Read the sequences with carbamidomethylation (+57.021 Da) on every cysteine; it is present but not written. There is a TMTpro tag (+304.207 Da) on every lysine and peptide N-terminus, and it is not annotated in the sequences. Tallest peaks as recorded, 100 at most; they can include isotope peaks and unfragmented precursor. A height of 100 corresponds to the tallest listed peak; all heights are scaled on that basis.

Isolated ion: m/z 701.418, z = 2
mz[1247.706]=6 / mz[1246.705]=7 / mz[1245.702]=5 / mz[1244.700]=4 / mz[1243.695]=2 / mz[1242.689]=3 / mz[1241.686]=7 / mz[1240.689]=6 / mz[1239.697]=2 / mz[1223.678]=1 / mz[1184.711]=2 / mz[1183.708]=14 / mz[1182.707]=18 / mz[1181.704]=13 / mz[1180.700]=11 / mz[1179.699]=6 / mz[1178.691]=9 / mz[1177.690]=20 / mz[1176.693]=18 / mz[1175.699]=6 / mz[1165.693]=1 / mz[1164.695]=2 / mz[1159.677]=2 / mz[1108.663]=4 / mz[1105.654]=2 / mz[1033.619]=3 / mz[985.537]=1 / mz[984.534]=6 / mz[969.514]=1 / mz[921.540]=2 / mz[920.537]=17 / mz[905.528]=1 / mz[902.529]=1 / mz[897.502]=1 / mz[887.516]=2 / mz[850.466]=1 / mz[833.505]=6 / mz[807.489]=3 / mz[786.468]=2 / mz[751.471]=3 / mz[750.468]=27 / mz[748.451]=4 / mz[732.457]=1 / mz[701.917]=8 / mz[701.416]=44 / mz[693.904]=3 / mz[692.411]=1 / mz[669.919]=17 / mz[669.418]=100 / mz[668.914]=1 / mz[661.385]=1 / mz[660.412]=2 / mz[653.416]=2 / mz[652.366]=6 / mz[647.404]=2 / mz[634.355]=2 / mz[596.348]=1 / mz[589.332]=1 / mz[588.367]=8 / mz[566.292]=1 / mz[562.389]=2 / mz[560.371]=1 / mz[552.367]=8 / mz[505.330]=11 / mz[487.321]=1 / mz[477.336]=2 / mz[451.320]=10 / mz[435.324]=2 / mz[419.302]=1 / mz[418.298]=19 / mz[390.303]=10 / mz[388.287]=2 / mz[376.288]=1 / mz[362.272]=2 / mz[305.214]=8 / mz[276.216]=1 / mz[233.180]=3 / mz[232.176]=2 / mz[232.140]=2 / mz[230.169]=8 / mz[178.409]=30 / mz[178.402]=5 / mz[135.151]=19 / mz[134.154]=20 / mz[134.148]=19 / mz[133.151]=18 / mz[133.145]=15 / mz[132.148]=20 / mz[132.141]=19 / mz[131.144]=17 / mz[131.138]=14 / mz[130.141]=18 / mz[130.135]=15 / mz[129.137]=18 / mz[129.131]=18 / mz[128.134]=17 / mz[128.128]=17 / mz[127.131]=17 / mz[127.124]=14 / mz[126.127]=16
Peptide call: ISM(ox)PTTK - 0.99
Mods: oxidation on M3; Formula: C49[13C]14H110N10[15N]4O18S; Monoisotopic mass: 1400.8194 Da; Explained intensity: 71%; Backbone bonds with an ion: 6 of 6; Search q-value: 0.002; Taxon: Homo sapiens
Peak labels:
* 669.418 = precursor-CH4SO²⁺
* 701.416 = precursor²⁺
* 750.468 = y4
* 132.148 = reporter ion
* 134.154 = reporter ion
* 132.141 = reporter ion
* 135.151 = reporter ion
* 418.298 = b1
* 134.148 = reporter ion
* 129.137 = reporter ion
* 133.151 = reporter ion
* 129.131 = reporter ion
* 130.141 = reporter ion
* 128.128 = reporter ion
* 128.134 = reporter ion
* 669.919 = precursor-CH4SO²⁺ 13C
* 127.131 = reporter ion
* 920.537 = y6-CH4SO
* 131.144 = reporter ion
* 126.127 = reporter ion
* 130.135 = reporter ion
* 133.145 = reporter ion
* 131.138 = reporter ion
* 127.124 = reporter ion
* 505.330 = b2
* 390.303 = a1
* 451.320 = y1
* 305.214 = cleaved tag
* 701.917 = precursor²⁺ 13C
* 552.367 = y2
* 588.367 = b3-CH4SO
* 833.505 = y5-CH4SO
* 652.366 = b3
* 984.534 = y6
* 751.471 = y4 13C
* 477.336 = a2
* 786.468 = b5-CH4SO
* 921.540 = y6-CH4SO 13C
* 887.516 = b6-CH4SO
* 653.416 = y3
* 634.355 = b3-H2O
* 692.411 = precursor-H2O²⁺
* 487.321 = b2-H2O
* 732.457 = y4-H2O
* 897.502 = y5
* 850.466 = b5
* 419.302 = b1 13C
* 985.537 = y6 13C

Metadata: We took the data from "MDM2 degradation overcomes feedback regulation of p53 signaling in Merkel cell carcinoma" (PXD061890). The sample comes from Homo sapiens. Digestion was done with trypsin. For these measurements the instrument was Orbitrap Fusion Lumos and fragmentation was done by HCD.